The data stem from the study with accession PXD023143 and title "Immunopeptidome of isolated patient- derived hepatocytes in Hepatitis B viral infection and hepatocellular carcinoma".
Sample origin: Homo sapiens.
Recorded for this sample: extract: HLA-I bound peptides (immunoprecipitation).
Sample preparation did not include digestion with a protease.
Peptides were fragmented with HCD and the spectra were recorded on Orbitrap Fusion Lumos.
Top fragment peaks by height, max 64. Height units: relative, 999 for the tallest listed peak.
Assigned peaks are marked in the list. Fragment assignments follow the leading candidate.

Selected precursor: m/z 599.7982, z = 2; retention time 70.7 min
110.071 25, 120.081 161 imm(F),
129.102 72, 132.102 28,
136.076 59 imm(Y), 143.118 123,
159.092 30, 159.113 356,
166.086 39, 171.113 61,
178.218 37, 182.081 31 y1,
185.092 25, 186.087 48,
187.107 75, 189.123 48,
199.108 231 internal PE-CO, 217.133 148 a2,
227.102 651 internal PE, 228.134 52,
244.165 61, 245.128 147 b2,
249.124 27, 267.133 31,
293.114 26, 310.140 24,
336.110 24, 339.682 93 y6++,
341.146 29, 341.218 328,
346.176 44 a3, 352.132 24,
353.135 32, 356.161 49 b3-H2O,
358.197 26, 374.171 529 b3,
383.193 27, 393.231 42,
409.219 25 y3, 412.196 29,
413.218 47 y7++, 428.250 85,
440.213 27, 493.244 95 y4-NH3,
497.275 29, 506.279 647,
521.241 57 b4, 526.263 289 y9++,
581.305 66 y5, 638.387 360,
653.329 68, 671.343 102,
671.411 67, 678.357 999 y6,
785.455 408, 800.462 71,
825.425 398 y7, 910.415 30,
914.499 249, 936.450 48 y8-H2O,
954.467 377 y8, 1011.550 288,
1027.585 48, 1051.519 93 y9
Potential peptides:
  FPEFPATRAY	99%
Calculated monoisotopic mass: 1197.5819 Da | Error: -0.0 ppm | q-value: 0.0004 | Observed mass: 1197.582 Da | Order taken from the database: A6-T7, R8-A9